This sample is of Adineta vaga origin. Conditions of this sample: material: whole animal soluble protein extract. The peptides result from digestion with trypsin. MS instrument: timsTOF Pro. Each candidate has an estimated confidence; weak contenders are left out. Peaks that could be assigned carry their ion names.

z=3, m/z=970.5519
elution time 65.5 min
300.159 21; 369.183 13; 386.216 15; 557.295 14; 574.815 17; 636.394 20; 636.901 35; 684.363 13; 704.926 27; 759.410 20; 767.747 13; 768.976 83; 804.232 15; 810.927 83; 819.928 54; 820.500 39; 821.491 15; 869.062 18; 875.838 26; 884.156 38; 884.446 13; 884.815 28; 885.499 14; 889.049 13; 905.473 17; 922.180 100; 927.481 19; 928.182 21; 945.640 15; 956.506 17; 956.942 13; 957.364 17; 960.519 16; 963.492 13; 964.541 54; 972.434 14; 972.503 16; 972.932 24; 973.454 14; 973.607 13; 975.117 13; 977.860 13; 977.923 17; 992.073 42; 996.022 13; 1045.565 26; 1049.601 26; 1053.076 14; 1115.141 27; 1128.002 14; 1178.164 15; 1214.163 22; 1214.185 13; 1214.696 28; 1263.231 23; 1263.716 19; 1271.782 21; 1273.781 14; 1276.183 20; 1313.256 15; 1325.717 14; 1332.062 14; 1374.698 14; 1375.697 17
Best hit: no peptide assigned